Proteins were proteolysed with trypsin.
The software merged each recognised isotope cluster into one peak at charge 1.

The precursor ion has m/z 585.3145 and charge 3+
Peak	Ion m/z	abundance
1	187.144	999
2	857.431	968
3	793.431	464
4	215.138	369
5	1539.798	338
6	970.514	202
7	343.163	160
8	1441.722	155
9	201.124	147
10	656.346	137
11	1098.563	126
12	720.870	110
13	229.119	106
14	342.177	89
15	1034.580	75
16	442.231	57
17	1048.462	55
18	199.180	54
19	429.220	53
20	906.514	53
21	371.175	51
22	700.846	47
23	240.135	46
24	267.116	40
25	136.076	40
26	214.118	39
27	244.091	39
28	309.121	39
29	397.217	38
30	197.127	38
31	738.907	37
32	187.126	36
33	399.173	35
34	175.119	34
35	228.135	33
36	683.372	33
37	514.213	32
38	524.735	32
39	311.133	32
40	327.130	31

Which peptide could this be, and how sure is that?
TIVENVQLPHTLM[Oxidation]SR
Match confidence: 99%

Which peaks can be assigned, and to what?
y1 (175.119) | a2 (187.144) | b2-H2O (197.127) | int. VE-CO (201.124) | int. NV (214.118) | b2 (215.138) | int. VQ (228.135) | int. VE (229.119) | int. EN (244.091) | int. NVQ (342.177) | int. VEN (343.163) | y7-CH4SO++ (397.217) | y7++ (429.220) | int. VENV (442.231) | y11++ (656.346) | y12++ (720.870) | y7-CH4SO (793.431) | y7 (857.431) | y8-CH4SO (906.514) | y8 (970.514) | y9-CH4SO (1034.580) | y9 (1098.563) | y13 (1539.798)

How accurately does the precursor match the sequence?
The error is +1.4 ppm relative to the theoretical m/z of 585.3137.